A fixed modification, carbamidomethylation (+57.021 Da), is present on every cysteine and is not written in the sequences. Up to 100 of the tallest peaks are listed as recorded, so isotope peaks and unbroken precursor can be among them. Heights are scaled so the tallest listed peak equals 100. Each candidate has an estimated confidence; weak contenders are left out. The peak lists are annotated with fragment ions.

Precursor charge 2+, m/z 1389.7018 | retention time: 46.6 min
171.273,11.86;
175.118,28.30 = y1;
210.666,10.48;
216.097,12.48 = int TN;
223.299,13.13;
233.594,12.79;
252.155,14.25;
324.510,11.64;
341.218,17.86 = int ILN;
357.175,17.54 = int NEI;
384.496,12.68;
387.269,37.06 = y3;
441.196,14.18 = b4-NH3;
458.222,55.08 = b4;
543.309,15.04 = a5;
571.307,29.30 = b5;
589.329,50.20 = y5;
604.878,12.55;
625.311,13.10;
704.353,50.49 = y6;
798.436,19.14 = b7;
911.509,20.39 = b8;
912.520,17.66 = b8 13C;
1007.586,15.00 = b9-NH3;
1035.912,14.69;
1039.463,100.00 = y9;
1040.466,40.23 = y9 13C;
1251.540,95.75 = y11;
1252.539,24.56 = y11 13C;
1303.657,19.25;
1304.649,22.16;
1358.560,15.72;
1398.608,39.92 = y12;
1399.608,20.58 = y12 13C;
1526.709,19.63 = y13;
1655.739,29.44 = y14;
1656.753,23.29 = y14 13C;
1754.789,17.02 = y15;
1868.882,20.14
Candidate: LTNEILNLLVEKFPDGYDDSDVIR
Certainty: very high
Mods: none
Formula: C124H196N30O42
Precursor mass error: -8.4 ppm
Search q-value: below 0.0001
Protein: DNA primase (Fjoh_2809, A5FG34)
Residues: 11-34
Species: Flavobacterium johnsoniae
Stretches of unproven order: L1-E4, L6-N7, P14-D15, G16-D18, S20-D21, V22-I23

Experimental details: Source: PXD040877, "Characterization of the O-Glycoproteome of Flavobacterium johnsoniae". The sample analysed here came from Flavobacterium johnsoniae UW101. Experimental condition: strain: UW101; material: soluble fraction; extract: SDS-PAGE gel bands, trypsin digest. Enzyme: trypsin. The instrument used was Orbitrap Fusion Lumos.